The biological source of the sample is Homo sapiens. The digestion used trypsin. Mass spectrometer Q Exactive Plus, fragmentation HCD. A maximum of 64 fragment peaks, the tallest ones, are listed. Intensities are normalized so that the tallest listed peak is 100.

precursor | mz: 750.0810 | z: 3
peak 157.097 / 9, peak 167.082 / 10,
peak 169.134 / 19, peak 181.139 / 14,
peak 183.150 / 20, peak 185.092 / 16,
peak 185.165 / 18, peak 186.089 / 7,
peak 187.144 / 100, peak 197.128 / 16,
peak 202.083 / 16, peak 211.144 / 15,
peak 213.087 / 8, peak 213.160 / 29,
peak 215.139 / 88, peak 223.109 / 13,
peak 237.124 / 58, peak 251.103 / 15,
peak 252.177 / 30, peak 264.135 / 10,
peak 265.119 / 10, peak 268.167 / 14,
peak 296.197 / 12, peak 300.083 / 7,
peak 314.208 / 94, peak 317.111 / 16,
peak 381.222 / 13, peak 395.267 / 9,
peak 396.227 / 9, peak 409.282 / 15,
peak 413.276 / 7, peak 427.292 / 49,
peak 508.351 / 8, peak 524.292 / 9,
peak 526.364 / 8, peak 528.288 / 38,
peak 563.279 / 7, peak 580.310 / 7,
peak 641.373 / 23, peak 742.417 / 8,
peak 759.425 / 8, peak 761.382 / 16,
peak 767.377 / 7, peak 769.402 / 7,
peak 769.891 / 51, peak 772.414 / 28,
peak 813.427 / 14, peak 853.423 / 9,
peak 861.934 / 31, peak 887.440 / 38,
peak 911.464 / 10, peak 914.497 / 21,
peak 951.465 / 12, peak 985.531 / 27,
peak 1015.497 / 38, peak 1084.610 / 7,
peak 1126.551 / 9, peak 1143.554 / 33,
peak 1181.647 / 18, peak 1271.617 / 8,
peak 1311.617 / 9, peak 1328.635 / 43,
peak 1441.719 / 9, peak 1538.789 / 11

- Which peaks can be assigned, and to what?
  y1 +R[Label:13C(6)]	181.139
y2 +A	252.177
y3 +E	381.222
y4 +F	528.288
y5 +I	641.373
y6 +M	772.414
y7 +D	887.440
y8 +Q	1015.497
y9 +Q	1143.554
y10 +Q	1271.617
y11 +G	1328.635
y12 +L	1441.719
y13++ +P	769.891
y15++ +PS	861.934
y16++ +V	911.464
b2 +TI	215.139
b3 +V	314.208
b4 +L	427.292
b5 +V	526.364
y9-H2O++	563.279
y11-NH3	1311.617
y13-NH3++	761.382
y15-NH3++	853.423
b2-H2O	197.128
b3-H2O	296.197
b4-H2O	409.282
b5-H2O	508.351
a2	187.144
int PS-CO	157.097
int PS-H2O	167.082
int PL-CO	183.150
int PS	185.092
int IV-CO	185.165
int GQ	186.089
int PL	211.144
int IV	213.160
int PLG	268.167
int PLGQ	396.227
int PSPLGQ	580.310

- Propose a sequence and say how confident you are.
  TIVLVPSPLGQQQDMIFEAR[Label:13C(6)] [99%]

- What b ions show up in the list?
  b2, b3, b4 and b5.

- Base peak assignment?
  The annotation at m/z 187.144 is a2, which stands for the first 2 residues (TI), charge 1+, minus CO.